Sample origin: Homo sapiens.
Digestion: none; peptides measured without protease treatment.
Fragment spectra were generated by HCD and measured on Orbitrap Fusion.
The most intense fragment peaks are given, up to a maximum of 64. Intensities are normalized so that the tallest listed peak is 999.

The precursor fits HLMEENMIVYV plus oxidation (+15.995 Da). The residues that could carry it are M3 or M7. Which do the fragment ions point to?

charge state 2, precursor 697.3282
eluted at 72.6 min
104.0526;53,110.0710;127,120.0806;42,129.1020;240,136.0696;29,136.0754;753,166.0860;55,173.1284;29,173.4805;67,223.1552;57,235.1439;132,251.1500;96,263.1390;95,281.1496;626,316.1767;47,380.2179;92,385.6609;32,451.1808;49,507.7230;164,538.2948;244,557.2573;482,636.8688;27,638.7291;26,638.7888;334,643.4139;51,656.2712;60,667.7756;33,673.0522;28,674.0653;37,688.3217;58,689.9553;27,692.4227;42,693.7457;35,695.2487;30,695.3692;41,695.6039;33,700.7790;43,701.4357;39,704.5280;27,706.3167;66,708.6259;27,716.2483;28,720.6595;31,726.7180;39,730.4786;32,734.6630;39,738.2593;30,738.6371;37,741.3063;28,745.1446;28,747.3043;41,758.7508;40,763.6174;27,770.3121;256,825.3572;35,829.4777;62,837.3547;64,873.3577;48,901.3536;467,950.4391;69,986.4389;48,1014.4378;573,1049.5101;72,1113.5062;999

What is seen for b6++ at 385.6609, b5+ at 656.2712 and b6+ at 770.3121 fits M3 and does not fit M7. The peptide is HLM(+15.99)EENMIVYV, with the modification on M3.

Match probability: 0.99
Matched peaks: 104.0526 (immonium M); 110.0710 (immonium H); 136.0754 (immonium Y); 223.1552 (a2+); 251.1500 (b2+); 263.1390 (y2-H2O+); 281.1496 (y2+); 380.2179 (y3+); 385.6609 (b6++); 451.1808 (b7++); 507.7230 (b8++); 557.2573 (b9++); 638.7888 (b10++); 656.2712 (b5+); 688.3217 (precursor-H2O++); 706.3167 (b6-CH4SO+); 770.3121 (b6+); 837.3547 (b7-CH4SO+); 873.3577 (a7+); 901.3536 (b7+); 950.4391 (b8-CH4SO+); 986.4389 (a8+); 1014.4378 (b8+); 1049.5101 (b9-CH4SO+); 1113.5062 (b9+)